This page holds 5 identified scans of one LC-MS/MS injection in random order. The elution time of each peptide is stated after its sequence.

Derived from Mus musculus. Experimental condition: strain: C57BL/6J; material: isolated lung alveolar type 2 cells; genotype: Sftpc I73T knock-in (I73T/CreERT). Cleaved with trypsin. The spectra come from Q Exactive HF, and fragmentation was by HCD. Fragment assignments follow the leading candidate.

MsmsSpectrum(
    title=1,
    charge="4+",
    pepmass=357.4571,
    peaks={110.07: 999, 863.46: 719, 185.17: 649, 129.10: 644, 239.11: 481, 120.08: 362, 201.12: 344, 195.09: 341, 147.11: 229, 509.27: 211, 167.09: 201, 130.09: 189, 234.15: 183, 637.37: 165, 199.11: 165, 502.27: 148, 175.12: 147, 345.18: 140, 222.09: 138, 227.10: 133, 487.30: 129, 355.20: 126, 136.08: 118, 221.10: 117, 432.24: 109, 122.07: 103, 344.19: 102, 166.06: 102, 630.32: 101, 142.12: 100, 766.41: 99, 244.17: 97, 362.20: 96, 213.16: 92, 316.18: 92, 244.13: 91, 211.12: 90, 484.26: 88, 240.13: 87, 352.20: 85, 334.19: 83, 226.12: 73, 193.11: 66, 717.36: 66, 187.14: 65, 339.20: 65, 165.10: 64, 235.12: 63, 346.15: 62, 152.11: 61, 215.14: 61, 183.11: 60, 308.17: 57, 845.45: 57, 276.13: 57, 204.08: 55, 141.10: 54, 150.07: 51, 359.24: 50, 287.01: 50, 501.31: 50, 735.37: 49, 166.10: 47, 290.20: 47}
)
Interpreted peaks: 147.11 y1 +K, 234.15 y2 +S, 362.20 y3 +Q, 509.27 y4 +F, 637.37 y5 +K, 766.41 y6 +E, 863.46 y7 +P, 432.24 y7++, 213.16 b2 +LV, 129.10 y1-H2O, 130.09 y1-NH3, 344.19 y3-H2O, 345.18 y3-NH3, 845.45 y7-H2O, 185.17 a2, 187.14 LT-CO internal, 199.11 PE-CO internal, 211.12 TH-CO internal, 215.14 LT internal, 221.10 TH-H2O internal, 227.10 PE internal, 235.12 HP internal, 239.11 TH internal, 276.13 FQ internal, 334.19 LTH-H2O internal, 352.20 LTH internal, 355.20 PEK internal, 502.27 PEKF internal, 630.32 PEKFQ internal, 717.36 PEKFQS internal, 110.07 immonium H, 120.08 immonium F
Shortlist:
1. LVLTHPEKFQSK (99%)
tR = 34.1 min

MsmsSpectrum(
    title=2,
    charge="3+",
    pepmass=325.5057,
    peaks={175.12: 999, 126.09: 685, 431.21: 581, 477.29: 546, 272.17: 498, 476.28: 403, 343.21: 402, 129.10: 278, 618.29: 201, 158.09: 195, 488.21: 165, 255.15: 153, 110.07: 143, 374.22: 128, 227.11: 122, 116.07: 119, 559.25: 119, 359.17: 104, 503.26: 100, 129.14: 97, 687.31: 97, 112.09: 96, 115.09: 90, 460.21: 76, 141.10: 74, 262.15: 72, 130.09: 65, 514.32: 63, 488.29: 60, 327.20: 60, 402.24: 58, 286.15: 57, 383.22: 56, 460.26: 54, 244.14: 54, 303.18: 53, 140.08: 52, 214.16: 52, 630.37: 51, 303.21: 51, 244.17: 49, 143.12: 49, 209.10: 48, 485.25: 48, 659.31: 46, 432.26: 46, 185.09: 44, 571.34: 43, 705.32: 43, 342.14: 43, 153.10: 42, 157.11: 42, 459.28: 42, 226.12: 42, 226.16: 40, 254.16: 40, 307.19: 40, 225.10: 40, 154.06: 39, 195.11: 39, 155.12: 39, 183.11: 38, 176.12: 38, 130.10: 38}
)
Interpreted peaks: 175.12 y1 +R, 303.18 y2 +Q, 374.22 y3 +A, 503.26 y4 +E, 618.29 y5 +D, 431.21 y7++ +SR, 157.11 y1-H2O, 158.09 y1-NH3, 286.15 y2-NH3, 485.25 y4-H2O, 183.11 b2-H2O, 359.17 SRD internal, 488.21 SRDE internal, 112.09 immonium R-NH3
Shortlist:
1. ISRDEAQR (99%)
tR = 6.7 min

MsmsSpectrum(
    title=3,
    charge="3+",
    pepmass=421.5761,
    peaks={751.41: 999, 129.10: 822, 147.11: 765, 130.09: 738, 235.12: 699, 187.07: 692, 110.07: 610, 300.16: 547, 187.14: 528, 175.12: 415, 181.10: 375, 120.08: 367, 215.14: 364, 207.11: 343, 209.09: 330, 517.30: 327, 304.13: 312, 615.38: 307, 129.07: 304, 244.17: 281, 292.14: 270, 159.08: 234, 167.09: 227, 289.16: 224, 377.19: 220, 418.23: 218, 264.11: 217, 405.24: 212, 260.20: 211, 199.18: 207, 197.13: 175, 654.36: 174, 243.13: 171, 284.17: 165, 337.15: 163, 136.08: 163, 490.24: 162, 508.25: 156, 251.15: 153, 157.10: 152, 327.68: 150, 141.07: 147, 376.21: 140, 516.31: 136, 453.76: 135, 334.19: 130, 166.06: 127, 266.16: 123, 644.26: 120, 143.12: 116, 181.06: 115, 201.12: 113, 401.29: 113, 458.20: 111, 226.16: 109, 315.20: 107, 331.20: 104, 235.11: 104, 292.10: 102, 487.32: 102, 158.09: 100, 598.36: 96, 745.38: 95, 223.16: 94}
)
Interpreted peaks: 147.11 y1 +K, 244.17 y2 +P, 331.20 y3 +S, 418.23 y4 +S, 517.30 y5 +V, 654.36 y6 +H, 327.68 y6++, 751.41 y7 +P, 376.21 y7++, 157.10 b2 +VG, 130.09 y1-NH3, 226.16 y2-H2O, 129.10 a2, 300.16 GEL internal, 334.19 PHV internal, 508.25 PHVSS internal, 110.07 immonium H
Shortlist:
1. VGELLPHVSSPK (99%)
tR = 58.5 min

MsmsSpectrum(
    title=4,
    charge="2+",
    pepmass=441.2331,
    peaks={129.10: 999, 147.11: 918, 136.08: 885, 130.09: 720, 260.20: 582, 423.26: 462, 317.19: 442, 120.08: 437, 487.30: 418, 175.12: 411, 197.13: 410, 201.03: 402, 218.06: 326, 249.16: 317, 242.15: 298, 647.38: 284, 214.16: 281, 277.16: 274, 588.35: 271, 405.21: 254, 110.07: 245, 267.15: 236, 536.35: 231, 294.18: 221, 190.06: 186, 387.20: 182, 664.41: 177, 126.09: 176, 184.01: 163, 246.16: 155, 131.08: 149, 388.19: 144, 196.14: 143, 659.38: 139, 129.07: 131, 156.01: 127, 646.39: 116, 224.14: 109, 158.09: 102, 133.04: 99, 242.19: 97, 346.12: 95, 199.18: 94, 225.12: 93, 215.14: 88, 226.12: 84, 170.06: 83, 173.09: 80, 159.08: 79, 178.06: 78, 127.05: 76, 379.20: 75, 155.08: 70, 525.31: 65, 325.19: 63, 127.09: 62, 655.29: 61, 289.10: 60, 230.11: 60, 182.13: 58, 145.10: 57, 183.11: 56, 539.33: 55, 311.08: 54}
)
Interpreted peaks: 147.11 y1 +K, 260.20 y2 +L, 423.26 y3 +Y, 536.35 y4 +I, 664.41 y5 +Q, 218.06 b2 +GC(+57.02), 346.12 b3 +Q, 129.10 y1-H2O, 130.09 y1-NH3, 242.19 y2-H2O, 647.38 y5-NH3, 190.06 a2, 405.21 QIY internal, 133.04 immonium C(cam), 136.08 immonium Y
Shortlist:
1. GC(+57.02)QIYLK (99%)
tR = 36.3 min

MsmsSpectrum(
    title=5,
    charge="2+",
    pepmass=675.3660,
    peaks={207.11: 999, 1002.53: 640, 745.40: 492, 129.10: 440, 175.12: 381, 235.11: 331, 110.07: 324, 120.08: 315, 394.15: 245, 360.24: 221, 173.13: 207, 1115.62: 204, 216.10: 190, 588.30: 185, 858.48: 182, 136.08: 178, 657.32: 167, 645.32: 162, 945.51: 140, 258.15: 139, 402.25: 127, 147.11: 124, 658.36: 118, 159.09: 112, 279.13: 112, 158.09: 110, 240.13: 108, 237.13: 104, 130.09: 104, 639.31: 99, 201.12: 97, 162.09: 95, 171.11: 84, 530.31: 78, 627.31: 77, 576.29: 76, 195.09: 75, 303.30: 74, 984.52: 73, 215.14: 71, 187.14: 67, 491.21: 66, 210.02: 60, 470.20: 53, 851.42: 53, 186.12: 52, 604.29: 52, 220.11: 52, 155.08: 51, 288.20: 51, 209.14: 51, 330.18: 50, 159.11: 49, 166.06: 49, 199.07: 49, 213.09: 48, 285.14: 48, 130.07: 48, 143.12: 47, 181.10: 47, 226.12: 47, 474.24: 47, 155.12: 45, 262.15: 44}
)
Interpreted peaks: 175.12 y1 +R, 288.20 y2 +I, 402.25 y3 +N, 530.31 y4 +Q, 658.36 y5 +Q, 745.40 y6 +S, 858.48 y7 +I, 945.51 y8 +S, 1002.53 y9 +G, 1115.62 y10 +L, 235.11 b2 +SF, 158.09 y1-NH3, 984.52 y9-H2O, 330.18 b3-H2O, 474.24 b5-H2O, 207.11 a2, 143.12 LG-CO internal, 171.11 LG internal, 173.13 SI-CO internal, 201.12 SI internal, 216.10 SQ internal, 240.13 LGS-H2O internal, 258.15 LGS internal, 120.08 immonium F
Shortlist:
1. SFLGSISQQNIR (99%)
tR = 84.8 min